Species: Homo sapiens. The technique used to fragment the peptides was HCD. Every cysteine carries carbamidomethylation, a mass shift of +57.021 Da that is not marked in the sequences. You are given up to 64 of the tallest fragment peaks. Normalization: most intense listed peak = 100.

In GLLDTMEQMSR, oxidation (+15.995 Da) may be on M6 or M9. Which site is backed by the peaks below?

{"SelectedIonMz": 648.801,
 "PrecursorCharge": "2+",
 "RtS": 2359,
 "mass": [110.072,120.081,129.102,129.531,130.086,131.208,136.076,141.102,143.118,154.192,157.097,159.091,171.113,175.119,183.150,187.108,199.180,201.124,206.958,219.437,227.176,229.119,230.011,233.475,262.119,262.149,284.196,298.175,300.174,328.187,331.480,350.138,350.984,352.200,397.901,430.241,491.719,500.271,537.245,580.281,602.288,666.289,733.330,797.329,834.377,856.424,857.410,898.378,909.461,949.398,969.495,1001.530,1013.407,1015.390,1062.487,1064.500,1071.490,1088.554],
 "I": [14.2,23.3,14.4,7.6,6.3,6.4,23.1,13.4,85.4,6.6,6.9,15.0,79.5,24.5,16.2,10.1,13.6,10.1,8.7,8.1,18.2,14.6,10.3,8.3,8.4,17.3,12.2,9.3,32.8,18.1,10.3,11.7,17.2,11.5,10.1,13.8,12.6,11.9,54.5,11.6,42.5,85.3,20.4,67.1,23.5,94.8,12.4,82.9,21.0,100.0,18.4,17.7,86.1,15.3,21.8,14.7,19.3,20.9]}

So it is M9: GLLDTMEQM(+15.99)SR. The ion evidence from y4 at 537.245 and y5 at 666.289 matches a modified M9 and not a modification on M6.

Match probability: 99%
Matched peaks: {"y1": 175.119, "y2": 262.149, "y4": 537.245, "y5": 666.289, "y6": 797.329, "y7": 898.378, "y8": 1013.407, "b2": 171.113, "b3": 284.196, "b5": 500.271, "y5-CH4SO": 602.288, "y6-CH4SO": 733.330, "y7-CH4SO": 834.377, "y9-CH4SO": 1062.487, "a2": 143.118, "internal LL-CO": 199.180, "internal LD-CO": 201.124, "internal LL": 227.176, "internal LD": 229.119}